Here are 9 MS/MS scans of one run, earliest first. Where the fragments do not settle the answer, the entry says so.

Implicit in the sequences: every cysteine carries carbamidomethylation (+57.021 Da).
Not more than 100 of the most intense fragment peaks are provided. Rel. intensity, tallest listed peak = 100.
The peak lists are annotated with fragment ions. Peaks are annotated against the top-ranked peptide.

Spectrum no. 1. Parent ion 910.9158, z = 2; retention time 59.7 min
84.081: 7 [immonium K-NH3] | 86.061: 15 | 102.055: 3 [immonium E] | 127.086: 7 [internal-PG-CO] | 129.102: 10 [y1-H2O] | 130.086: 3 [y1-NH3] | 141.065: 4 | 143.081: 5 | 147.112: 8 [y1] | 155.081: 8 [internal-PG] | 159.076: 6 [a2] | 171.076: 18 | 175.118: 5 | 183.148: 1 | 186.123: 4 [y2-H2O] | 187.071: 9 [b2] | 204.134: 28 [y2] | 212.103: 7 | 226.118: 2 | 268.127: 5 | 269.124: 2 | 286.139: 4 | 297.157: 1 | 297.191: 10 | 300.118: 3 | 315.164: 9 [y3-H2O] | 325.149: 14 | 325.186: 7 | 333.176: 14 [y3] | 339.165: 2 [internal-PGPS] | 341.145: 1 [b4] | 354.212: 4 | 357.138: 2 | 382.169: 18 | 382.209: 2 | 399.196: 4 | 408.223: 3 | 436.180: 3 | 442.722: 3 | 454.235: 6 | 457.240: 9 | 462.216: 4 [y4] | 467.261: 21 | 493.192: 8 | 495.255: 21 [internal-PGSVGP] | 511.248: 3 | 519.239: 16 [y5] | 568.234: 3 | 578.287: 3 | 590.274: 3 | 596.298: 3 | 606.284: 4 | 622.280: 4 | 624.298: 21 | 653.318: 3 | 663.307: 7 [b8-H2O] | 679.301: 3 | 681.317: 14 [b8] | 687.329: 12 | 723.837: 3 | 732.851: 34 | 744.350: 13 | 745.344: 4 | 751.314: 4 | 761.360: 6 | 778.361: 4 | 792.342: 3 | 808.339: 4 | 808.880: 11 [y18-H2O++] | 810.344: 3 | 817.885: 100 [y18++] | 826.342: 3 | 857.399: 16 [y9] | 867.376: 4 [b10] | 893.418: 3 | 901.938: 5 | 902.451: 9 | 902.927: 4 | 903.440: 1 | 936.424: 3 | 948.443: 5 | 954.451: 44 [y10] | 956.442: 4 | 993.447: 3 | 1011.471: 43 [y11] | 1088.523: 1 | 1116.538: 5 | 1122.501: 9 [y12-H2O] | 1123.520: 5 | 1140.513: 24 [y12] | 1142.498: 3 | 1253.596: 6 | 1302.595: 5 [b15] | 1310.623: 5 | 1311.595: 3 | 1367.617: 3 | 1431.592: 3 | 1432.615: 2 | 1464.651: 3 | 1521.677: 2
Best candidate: GEPGSVGPQ[Deamidated]GPPGPSGEEGK
P(correct): 98%
Intensity explained: 52% | Measured neutral mass: 1819.817 Da | Residues whose order the peaks leave open: G1-E2, P3-G4, S5-P8, P12-S15

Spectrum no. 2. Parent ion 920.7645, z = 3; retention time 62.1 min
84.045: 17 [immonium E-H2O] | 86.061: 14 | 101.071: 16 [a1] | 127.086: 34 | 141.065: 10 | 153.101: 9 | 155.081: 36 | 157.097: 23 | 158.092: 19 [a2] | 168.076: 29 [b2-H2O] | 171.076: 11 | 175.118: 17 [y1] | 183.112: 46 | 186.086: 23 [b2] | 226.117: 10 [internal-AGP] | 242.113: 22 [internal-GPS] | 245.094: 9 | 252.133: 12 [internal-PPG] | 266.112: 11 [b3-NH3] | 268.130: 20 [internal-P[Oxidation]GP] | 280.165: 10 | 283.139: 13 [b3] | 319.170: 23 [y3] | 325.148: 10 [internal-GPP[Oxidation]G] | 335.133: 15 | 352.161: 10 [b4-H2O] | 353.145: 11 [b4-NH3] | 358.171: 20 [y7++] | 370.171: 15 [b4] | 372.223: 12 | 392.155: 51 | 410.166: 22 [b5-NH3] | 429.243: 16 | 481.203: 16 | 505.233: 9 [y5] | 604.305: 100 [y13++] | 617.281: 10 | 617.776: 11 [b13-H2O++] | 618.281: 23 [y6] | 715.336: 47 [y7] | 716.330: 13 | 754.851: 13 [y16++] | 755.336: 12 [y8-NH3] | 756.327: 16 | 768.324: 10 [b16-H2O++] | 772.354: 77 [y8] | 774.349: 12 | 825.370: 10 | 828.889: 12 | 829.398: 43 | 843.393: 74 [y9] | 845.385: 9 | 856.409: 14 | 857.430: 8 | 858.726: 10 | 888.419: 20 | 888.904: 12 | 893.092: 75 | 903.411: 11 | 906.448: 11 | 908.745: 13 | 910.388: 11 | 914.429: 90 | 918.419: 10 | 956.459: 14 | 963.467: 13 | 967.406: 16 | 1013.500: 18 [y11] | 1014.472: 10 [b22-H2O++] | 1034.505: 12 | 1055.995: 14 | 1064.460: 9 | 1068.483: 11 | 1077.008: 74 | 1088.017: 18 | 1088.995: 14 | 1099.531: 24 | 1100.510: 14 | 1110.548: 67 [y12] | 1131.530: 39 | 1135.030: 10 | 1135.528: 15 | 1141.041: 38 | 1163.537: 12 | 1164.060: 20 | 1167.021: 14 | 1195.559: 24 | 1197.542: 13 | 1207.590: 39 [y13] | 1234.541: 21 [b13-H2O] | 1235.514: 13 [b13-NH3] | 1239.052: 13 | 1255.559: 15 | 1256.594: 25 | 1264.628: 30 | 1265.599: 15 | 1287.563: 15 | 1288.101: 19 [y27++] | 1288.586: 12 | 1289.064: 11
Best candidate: QGPSGP[Oxidation]SGERGP[Oxidation]P[Oxidation]GPM[Oxidation]PPGLAGPP[Oxidation]GESGR
P(correct): 40%
Measured neutral mass: 2759.272 Da

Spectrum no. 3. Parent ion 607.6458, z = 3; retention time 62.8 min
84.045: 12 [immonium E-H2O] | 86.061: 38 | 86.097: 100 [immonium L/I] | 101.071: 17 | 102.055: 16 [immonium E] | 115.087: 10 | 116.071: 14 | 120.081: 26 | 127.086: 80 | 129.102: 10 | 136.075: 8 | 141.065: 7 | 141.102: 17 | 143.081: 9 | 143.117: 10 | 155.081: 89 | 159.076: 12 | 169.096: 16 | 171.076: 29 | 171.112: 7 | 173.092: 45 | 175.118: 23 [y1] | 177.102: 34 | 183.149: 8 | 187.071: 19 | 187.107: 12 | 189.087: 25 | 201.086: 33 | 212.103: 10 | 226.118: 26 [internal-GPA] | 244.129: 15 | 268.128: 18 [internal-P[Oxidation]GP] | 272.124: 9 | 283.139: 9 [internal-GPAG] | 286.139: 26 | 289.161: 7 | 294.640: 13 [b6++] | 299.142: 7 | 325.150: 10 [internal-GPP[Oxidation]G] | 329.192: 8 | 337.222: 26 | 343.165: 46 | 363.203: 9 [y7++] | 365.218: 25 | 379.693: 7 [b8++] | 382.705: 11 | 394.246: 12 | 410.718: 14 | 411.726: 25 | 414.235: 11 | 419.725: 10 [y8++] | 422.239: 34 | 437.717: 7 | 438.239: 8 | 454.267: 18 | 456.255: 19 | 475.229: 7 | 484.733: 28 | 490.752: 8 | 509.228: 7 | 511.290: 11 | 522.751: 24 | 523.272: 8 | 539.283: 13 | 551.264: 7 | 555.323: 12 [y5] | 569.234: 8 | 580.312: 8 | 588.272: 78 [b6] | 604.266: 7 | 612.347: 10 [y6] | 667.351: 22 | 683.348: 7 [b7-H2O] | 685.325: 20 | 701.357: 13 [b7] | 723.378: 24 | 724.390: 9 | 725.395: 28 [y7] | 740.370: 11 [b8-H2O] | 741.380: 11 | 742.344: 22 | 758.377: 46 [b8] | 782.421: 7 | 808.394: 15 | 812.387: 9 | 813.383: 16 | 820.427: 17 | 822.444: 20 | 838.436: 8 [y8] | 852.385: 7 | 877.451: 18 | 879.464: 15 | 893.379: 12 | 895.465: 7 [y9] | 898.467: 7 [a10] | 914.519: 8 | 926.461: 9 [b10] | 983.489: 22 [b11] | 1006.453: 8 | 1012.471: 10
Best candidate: RGSTGEIGPAGP[Oxidation]P[Oxidation]GPP[Oxidation]GLR
P(correct): 70%
Measured neutral mass: 1819.916 Da

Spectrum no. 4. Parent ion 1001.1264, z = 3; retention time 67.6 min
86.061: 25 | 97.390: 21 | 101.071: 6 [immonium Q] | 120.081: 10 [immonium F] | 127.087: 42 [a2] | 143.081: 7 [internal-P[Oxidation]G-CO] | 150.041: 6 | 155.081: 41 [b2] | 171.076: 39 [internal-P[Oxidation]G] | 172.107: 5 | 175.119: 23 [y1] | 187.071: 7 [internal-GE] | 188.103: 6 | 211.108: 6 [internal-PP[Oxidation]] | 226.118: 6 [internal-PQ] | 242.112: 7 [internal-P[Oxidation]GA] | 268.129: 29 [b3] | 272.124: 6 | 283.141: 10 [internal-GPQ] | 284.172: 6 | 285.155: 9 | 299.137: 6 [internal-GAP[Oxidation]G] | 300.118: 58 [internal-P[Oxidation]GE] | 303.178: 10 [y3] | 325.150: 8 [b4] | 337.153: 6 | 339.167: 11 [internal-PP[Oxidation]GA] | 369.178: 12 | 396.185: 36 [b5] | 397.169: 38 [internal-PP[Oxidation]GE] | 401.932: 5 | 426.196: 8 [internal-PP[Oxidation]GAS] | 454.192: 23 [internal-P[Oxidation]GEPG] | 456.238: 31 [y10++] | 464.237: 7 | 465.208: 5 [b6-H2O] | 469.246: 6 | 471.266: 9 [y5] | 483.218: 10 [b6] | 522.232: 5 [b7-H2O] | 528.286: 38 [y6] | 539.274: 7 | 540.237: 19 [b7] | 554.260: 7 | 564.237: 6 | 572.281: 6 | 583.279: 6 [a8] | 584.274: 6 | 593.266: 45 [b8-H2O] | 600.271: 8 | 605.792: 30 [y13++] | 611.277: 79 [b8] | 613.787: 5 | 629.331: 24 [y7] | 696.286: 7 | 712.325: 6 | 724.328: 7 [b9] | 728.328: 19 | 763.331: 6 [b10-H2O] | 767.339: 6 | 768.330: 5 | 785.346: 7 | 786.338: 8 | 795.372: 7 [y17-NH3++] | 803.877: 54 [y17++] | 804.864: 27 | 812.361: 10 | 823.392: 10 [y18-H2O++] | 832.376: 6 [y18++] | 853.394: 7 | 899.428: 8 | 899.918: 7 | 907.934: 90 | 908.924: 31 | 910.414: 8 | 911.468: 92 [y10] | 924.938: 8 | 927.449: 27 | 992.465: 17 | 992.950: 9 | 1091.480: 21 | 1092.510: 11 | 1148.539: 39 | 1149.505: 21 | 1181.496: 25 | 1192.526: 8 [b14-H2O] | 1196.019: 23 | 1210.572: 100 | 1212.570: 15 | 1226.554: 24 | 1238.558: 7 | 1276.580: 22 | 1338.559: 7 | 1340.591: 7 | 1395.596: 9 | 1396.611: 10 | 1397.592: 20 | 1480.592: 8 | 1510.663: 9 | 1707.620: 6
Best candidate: GPP[Oxidation]GASGAP[Oxidation]GPQGFQGPP[Oxidation]GEP[Oxidation]GEPGQTGPAGAR
P(correct): 65%
Measured neutral mass: 3000.357 Da

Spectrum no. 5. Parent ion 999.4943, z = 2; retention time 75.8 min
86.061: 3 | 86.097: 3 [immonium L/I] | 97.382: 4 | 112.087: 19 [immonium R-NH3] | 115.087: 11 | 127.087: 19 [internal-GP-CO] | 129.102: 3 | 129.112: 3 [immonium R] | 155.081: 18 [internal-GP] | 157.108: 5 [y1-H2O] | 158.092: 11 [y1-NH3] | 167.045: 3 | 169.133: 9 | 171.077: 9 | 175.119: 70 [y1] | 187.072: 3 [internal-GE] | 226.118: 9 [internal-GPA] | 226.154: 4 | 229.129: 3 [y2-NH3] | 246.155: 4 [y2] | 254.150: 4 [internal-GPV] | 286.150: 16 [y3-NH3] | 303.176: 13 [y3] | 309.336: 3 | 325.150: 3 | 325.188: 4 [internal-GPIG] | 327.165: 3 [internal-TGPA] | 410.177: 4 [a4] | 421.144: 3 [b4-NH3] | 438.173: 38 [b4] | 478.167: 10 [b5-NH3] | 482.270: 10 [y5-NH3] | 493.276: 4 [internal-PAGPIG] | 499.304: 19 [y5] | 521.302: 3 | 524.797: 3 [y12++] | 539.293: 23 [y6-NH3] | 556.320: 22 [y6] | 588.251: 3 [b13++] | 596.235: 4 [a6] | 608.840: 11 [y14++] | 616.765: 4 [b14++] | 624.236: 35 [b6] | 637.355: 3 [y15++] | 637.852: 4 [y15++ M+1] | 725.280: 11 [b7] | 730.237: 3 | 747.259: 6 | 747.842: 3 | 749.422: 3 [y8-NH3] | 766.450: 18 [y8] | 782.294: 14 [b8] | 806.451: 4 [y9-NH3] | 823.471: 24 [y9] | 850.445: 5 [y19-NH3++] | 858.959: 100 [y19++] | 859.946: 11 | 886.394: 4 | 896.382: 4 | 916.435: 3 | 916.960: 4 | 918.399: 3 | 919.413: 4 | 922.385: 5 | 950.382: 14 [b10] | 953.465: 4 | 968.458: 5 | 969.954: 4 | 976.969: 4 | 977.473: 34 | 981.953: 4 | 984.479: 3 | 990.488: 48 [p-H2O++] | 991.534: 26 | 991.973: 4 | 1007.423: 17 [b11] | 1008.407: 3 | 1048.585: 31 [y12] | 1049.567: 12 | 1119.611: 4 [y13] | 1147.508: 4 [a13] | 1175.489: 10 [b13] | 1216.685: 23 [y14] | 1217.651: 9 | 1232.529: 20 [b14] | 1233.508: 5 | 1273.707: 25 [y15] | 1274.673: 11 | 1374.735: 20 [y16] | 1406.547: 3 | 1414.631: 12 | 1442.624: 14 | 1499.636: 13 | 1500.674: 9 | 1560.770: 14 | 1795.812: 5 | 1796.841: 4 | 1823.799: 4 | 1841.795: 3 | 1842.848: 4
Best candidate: SGDRGETGPAGPAGPIGPVGAR with a sodium ion in place of a proton (+21.982 Da) (unlocalised)
P(correct): 90%
Measured neutral mass: 1996.974 Da

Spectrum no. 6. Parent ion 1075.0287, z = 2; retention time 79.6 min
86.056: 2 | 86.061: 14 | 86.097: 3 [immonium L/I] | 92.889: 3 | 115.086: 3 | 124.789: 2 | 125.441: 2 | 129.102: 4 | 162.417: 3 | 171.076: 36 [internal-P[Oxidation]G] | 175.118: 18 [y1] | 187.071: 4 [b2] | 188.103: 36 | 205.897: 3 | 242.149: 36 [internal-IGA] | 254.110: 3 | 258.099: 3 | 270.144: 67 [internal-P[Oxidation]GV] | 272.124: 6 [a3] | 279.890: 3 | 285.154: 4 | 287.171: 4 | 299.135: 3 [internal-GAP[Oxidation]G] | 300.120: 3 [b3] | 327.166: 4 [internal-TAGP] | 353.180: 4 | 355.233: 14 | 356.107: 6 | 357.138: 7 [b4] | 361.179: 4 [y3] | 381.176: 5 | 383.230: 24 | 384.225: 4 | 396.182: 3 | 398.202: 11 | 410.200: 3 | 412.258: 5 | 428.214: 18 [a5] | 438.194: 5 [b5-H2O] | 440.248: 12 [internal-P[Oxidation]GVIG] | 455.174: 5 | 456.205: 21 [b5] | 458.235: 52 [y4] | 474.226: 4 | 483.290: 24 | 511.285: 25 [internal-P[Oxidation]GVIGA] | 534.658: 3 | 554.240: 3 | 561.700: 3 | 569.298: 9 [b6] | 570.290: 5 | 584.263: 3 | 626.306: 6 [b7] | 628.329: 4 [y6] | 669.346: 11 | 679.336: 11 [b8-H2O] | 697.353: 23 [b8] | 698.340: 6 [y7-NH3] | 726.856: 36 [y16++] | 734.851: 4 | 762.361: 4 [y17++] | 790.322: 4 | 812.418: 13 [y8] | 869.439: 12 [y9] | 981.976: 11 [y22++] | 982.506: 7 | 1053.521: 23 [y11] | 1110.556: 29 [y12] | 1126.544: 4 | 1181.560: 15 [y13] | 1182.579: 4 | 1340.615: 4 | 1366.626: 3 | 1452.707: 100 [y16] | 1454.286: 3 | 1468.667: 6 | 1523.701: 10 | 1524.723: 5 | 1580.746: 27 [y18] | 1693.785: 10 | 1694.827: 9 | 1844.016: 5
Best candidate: GEP[Oxidation]GVIGAP[Oxidation]GTAGPSGPSGIPGER
P(correct): 35%
Close rivals: GEP[Oxidation]GVLGAP[Oxidation]GTAGPSGPSGLPGER, 35%
Measured neutral mass: 2148.043 Da

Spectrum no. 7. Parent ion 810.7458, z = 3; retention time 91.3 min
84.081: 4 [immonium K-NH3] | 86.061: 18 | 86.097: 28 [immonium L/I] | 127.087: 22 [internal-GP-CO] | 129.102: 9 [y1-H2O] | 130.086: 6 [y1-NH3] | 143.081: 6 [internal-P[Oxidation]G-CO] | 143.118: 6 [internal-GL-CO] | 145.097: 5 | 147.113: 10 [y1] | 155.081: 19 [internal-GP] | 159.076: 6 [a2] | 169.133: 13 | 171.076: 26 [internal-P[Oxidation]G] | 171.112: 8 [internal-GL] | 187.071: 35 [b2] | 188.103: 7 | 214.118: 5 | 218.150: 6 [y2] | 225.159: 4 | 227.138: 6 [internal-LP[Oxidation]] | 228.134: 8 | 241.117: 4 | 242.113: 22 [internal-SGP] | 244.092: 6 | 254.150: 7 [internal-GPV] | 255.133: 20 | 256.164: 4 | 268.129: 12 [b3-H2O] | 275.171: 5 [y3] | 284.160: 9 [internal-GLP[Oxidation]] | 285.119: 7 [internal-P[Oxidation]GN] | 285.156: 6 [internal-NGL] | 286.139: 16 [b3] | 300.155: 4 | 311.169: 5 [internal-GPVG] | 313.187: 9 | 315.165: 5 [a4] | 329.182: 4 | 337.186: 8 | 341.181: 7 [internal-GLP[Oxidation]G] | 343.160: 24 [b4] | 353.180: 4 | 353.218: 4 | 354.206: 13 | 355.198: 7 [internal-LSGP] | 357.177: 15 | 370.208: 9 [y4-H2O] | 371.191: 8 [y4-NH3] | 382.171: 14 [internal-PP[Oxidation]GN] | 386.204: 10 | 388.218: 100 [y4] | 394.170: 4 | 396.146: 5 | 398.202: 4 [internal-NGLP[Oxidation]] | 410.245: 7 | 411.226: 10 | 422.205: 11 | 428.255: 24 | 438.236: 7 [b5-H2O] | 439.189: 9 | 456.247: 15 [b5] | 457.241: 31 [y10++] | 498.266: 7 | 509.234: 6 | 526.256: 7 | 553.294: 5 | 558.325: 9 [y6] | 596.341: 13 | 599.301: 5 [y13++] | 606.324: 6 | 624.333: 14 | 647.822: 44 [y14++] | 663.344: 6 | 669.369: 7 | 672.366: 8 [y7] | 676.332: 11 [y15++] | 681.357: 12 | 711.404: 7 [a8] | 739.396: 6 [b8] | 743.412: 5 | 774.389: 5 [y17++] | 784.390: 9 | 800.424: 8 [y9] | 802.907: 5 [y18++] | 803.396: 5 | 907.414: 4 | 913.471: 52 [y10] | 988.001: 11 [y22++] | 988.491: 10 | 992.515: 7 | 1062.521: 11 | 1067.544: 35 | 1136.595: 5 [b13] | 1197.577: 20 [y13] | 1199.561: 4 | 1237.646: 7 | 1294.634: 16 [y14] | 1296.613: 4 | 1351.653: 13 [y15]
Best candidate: GEVGLP[Oxidation]GLSGPVGPP[Oxidation]GNP[Oxidation]GANGLP[Oxidation]GAK
P(correct): 65%
Measured neutral mass: 2429.216 Da

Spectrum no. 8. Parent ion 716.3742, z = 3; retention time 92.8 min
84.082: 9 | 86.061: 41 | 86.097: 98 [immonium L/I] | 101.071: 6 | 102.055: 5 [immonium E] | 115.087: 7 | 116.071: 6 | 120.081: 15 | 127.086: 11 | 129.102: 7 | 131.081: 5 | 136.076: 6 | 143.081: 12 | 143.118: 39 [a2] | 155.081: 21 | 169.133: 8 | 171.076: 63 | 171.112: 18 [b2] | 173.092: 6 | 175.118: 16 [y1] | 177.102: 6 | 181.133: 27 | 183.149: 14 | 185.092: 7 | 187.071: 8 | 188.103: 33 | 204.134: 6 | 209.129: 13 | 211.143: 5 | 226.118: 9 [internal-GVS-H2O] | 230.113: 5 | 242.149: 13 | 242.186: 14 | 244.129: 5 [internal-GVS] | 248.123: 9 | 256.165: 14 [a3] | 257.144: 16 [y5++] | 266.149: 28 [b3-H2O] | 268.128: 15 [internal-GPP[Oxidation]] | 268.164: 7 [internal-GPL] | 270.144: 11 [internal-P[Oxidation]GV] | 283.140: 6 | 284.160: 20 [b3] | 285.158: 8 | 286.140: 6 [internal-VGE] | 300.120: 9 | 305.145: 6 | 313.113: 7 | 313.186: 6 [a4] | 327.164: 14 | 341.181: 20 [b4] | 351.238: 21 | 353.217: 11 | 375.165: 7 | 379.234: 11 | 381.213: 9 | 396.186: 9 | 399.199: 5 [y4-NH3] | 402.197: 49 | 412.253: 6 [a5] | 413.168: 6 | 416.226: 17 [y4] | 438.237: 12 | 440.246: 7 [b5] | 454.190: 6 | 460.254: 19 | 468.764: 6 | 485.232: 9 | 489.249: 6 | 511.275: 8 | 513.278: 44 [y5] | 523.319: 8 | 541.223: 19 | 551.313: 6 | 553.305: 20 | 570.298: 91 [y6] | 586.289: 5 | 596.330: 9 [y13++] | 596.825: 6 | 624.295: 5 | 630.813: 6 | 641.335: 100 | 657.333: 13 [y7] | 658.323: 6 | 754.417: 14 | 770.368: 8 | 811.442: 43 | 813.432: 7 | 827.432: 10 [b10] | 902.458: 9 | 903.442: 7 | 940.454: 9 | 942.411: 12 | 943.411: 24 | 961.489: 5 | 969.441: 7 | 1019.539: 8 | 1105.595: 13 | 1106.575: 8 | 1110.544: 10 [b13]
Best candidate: GLP[Oxidation]GVSGSVGEPGPLGISGPP[Oxidation]GAR
P(correct): 70%
Measured neutral mass: 2146.101 Da

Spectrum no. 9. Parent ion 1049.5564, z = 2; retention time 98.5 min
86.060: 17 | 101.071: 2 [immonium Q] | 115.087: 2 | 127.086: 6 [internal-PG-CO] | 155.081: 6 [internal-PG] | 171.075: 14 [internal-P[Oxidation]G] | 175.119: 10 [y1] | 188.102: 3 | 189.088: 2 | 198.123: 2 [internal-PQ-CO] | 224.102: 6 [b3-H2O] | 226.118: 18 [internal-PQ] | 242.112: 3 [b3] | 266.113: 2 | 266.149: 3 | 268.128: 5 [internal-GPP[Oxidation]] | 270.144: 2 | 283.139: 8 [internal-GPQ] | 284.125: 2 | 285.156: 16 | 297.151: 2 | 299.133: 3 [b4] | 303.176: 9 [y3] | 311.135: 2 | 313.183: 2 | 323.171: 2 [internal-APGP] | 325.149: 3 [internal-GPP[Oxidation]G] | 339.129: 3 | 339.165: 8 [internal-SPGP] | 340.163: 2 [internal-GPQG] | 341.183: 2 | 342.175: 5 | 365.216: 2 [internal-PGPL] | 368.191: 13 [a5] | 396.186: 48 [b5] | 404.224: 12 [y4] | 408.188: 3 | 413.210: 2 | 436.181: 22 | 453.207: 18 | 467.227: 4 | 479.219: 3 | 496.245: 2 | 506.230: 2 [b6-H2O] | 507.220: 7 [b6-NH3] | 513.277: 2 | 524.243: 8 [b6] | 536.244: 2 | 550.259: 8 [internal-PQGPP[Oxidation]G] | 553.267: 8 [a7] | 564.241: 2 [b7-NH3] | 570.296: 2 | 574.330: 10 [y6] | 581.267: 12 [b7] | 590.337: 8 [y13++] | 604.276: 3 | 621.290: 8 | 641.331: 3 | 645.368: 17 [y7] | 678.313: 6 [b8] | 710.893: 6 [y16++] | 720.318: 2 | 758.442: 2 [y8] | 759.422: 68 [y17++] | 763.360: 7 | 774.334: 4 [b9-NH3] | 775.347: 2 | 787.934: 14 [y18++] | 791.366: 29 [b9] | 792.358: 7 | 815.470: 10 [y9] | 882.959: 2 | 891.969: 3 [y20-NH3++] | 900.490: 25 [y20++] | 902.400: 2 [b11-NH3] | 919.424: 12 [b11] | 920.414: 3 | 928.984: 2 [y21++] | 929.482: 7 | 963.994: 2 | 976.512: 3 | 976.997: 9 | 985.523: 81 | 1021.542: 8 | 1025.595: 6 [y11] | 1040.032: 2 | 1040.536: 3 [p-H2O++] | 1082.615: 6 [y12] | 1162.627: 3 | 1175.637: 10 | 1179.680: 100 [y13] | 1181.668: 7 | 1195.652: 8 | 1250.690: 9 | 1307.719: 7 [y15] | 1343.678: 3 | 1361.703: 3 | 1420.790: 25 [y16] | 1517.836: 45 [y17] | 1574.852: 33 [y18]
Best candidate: GSPGPQGPP[Oxidation]GAPGPLGIAGITGAR
P(correct): 90%
Intensity explained: 68% | Measured neutral mass: 2097.098 Da | Residues whose order the peaks leave open: G1-P3, G10-A11, P14-L15, G19-I20, G22-A23

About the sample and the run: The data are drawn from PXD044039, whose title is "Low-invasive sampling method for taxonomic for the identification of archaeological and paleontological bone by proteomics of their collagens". The study tests a low-invasive bone sampling method using dermatological skin tape-discs, compared with bag, eraser, swab, buffer and destructive sampling, for collagen-based taxonomic identification of archaeological and paleontological bones. Bone micro-powder is digested and analysed by MALDI FTICR MS and LC-MS/MS. Proteins were cut into peptides with trypsin. Instrument used: Q Exactive Plus.